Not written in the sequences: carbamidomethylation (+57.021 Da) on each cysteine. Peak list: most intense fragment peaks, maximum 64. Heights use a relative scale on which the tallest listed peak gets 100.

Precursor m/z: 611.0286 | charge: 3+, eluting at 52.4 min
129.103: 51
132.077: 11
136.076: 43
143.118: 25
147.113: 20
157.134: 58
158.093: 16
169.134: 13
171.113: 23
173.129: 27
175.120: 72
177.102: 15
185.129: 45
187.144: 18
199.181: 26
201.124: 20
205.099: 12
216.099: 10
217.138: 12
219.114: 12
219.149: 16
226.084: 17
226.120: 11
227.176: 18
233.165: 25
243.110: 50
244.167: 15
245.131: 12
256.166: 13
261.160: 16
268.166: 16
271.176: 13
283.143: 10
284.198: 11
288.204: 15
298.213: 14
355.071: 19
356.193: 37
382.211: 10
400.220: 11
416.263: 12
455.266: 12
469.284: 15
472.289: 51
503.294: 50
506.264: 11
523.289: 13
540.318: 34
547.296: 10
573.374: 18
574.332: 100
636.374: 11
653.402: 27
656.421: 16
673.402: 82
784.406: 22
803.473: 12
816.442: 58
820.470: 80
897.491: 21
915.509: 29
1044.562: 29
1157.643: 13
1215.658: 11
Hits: {"NQLLAIASSLFVASQLR": 0.90}
PTMs: none | Formula: C82H139N23O24 | Calculated mass: 1830.0363 Da | Error: +15.1 ppm | Bonds covered: 12 of 16 | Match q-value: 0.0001 | From protein: Propionyl-CoA carboxylase alpha chain, mitochondrial (PCCA, H0VIT3) | Taxon: Cavia porcellus | Observed mass: 1830.064 Da | Order not fixed by the main ion series: N1-Q2, A7-L10
Fragment assignments: 158.093 -> y1-NH3; 175.120 -> y1; 226.084 -> b2-NH3; 243.110 -> b2; 256.166 -> internal-AIA; 271.176 -> y2-NH3; 288.204 -> y2; 298.213 -> internal-LLA; 356.193 -> b3; 400.220 -> internal-ASQL; 416.263 -> y3; 469.284 -> b4; 503.294 -> y4; 523.289 -> b5-NH3; 540.318 -> b5; 574.332 -> y5; 636.374 -> b6-NH3; 653.402 -> b6; 673.402 -> y6; 820.470 -> y7

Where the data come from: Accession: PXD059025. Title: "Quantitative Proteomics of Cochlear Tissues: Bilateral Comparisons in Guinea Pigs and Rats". Organisms in this study: Rattus norvegicus and Cavia porcellus. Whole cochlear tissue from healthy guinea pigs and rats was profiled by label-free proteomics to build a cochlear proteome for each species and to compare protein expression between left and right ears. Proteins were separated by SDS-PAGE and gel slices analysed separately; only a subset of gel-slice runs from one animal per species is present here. The sample: run type: fraction series; material: cochlea (whole tissue); health: healthy; extract: SDS-PAGE in-gel trypsin digest; fraction: gel slice 4. Proteolysis: trypsin. Data were collected with HCD fragmentation on Q Exactive.